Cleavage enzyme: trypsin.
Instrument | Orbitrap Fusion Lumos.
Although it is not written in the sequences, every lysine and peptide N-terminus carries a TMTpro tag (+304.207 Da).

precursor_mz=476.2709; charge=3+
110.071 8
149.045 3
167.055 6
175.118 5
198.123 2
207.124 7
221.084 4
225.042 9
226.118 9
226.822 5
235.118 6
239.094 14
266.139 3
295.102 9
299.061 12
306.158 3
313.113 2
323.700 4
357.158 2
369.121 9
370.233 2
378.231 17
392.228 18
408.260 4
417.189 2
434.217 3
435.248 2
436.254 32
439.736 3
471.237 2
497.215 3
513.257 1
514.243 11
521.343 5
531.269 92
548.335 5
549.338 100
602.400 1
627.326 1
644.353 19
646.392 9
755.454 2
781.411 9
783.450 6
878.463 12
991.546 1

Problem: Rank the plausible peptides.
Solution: MLPHIPQMR - 99%

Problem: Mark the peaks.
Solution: 175.12 = y1 | 306.16 = y2 | 434.22 = y3 | 531.27 = y4 | 266.14 = y4++ | 644.35 = y5 | 781.41 = y6 | 878.46 = y7 | 439.74 = y7++ | 991.55 = y8 | 436.25 = b1 | 549.34 = b2 | 646.39 = b3 | 783.45 = b4 | 392.23 = b4++ | 417.19 = y3-NH3 | 513.26 = y4-H2O | 514.24 = y4-NH3 | 627.33 = y5-NH3 | 408.26 = a1 | 521.34 = a2 | 755.45 = a4 | 198.12 = int PQ-CO | 207.12 = int PH-CO | 226.12 = int PQ | 235.12 = int PH | 357.16 = int PQM | 110.07 = imm H